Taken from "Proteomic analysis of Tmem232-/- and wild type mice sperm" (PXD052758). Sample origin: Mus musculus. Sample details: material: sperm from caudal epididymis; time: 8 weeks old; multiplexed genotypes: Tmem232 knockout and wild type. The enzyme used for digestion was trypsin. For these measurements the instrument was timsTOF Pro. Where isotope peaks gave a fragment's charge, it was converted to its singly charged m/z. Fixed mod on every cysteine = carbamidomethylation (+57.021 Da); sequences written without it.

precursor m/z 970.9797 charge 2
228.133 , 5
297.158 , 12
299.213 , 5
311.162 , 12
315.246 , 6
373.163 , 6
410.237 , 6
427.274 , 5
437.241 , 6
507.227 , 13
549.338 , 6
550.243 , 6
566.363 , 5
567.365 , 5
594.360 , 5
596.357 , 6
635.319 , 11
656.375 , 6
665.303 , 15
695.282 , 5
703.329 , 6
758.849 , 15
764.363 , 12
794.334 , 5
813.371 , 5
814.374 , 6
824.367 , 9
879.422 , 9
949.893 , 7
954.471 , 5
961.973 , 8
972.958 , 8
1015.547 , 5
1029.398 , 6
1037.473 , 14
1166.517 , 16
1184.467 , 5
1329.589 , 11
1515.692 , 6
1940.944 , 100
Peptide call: AILQSVYECIEKACEK (fairly high, 90%)
Modified residues: only the fixed ones
Molecular formula: C83H137N21O28S2
Protein: glycerol kinase (Gykl1, Q8C635)
Position in protein: 59-74
Residues the ladder does not order: A1-Q4, S5-V6, C9-I10, A13-K16
Peak labels: 507.227 y4 | 594.360 b6-H2O | 635.319 y5 | 665.303 y10²⁺ | 764.363 y6 | 813.371 y13-H2O²⁺ | 961.973 parent-H2O²⁺ | 1037.473 y8 | 1166.517 y9 | 1329.589 y10 | 1515.692 y12 | 1940.944 parent